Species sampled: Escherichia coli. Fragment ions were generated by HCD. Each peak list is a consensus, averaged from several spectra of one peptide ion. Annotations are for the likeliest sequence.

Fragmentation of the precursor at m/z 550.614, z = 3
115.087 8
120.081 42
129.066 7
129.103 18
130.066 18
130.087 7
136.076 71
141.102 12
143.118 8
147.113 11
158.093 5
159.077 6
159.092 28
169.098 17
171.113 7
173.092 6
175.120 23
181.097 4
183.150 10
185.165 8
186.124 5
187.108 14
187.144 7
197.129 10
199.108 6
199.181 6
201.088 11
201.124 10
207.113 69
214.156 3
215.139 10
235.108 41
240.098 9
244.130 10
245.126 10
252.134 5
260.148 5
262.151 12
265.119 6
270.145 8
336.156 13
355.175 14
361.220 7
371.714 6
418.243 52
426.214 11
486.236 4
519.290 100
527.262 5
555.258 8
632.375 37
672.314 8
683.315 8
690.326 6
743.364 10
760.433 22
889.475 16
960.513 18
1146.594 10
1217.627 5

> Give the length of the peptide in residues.
Peptide length = 15 residues.

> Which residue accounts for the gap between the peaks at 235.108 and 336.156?
The residue matching the gap of 101.048 is threonine (T), residue mass 101.048.

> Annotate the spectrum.
136.076 [immonium Y], 141.102 [int. PA-CO], 158.093 [y1-NH3], 159.077 [int. TG], 159.092 [immonium W], 169.098 [int. PA], 171.113 [int. TP-CO], 173.092 [int. AE-CO], 175.120 [y1], 181.097 [int. TP-H2O], 187.108 [int. VS], 187.144 [int. IT-CO], 197.129 [int. IT-H2O], 199.108 [int. TP], 201.088 [int. AE], 207.113 [a2], 215.139 [int. IT], 235.108 [b2], 244.130 [int. GVS], 245.126 [y2-NH3], 252.134 [int. TPA-H2O], 260.148 [y5^2+], 262.151 [y2], 265.119 [int. YT], 270.145 [int. TPA], 336.156 [b3], 355.175 [int. PAW], 361.220 [y3], 371.714 [y7-H2O^2+], 418.243 [y4], 426.214 [int. PAWA], 486.236 [b5-H2O], 519.290 [y5], 555.258 [int. PAWAE], 632.375 [y6], 672.314 [b6-H2O], 683.315 [int. PAWAEQ], 690.326 [b6], 760.433 [y7], 889.475 [y8], 960.513 [y9], 1146.594 [y10], 1217.627 [y11]

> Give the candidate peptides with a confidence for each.
AYTPAWAEQITGVSR (prob. 99%)

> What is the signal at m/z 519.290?
The identity of the m/z 519.290 peak is y5: the last 5 residues (TGVSR), charge 1+.

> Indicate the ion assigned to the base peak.
It is y5 at m/z 519.290: the last 5 residues (TGVSR), charge 1+.

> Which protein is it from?
Respiratory nitrate reductase 1 alpha chain (narG, P09152), residues 502 to 516.